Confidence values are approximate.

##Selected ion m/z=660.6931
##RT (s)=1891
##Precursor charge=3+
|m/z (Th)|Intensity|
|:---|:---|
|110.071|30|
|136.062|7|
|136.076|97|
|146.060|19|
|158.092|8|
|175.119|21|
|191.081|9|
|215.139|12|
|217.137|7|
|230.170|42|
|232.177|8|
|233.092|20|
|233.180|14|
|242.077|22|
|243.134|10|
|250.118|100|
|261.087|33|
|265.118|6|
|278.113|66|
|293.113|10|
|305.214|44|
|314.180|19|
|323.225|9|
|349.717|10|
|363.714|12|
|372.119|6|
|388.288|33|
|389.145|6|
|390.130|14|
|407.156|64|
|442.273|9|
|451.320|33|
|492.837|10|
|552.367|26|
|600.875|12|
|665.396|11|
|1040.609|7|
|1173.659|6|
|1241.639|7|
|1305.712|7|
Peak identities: 451.320 (y1), 552.367 (y2), 492.837 (y3²⁺), 600.875 (y5²⁺), 665.396 (y6²⁺), 278.113 (b2), 407.156 (b3), 261.087 (b2-NH3), 389.145 (b3-H2O), 390.130 (b3-NH3), 250.118 (a2), 215.139 (internal-EL-CO), 243.134 (internal-EL), 265.118 (internal-YE-CO), 293.113 (internal-YE), 136.076 (imm Y), 305.214 (cleaved tag)
Potential peptides:
#1 NYELMESEK(+304.21)TK(+304.21) 99%
Mods: a TMTpro tag on K9 and a TMTpro tag on K11
Calculated monoisotopic mass: 1979.0531 Da
Error: +2.2 ppm
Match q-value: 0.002
Source protein: Erlin-2 (ERLIN2, O94905)
Organism: Homo sapiens
Precursor neutral mass: 1979.057 Da
Residues whose order the peaks leave open: N1-Y2, L4-M5, S7-E8

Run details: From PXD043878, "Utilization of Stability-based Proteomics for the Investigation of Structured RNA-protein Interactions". Biological source: Homo sapiens. Sample conditions: strain: LNCaP; material: nuclear lysate. Digested with trypsin. Mass spectrometer: Orbitrap Exploris 480. Fragmentation method: HCD.